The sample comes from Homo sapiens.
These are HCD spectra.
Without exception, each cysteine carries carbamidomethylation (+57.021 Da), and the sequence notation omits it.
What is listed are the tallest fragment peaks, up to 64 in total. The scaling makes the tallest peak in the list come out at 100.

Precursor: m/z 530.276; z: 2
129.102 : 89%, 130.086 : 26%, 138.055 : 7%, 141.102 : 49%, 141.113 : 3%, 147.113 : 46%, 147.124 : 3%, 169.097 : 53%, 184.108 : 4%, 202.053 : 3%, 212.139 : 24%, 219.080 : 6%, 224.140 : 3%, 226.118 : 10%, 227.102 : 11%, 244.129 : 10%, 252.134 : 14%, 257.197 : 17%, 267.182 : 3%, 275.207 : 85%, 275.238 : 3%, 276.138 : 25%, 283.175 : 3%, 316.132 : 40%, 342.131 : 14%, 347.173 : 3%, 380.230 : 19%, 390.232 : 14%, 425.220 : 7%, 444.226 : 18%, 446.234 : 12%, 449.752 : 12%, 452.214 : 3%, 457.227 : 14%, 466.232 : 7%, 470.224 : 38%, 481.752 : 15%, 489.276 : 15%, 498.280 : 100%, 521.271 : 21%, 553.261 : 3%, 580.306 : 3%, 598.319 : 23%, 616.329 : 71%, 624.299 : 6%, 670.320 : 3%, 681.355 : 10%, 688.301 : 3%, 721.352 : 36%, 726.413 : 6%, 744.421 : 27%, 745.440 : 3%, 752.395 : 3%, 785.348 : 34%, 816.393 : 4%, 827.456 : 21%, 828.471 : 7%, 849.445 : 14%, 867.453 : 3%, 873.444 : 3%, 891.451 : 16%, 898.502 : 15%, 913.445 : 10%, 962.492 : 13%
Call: PAM[Oxidation]KPEDKK
Confidence: 0.99
Monoisotopic mass: 1058.5430 Da | Cleavages seen: 7 of 8 | Protein: Lysine--tRNA ligase (KARS1, Q15046) | Protein positions: 571-579
Peak annotations: y1-18 (129.102) | y1-17 (130.086) | a2 (141.102) | y1 (147.113) | b2 (169.097) | AM[Oxidation] internal (219.080) | PE internal (227.102) | DK internal (244.129) | b3-64 (252.134) | y2-18 (257.197) | y2 (275.207) | M[Oxidation]K internal (276.138) | b3 (316.132) | PED internal (342.131) | AM[Oxidation]K internal (347.173) | b4-64 (380.230) | y3 (390.232) | b4 (444.226) | y7^2 (446.234) | y8-64^2 (449.752) | b8^2 (457.227) | KPED internal (470.224) | y8^2 (481.752) | parent-64^2 (498.280) | parent-18^2 (521.271) | y5-18 (598.319) | y5 (616.329) | b6 (670.320) | b7-64 (721.352) | y6-18 (726.413) | y6 (744.421) | b7 (785.348) | y7-64 (827.456) | b8-64 (849.445) | y7-18 (873.444) | y7 (891.451) | y8-64 (898.502) | b8 (913.445) | y8 (962.492)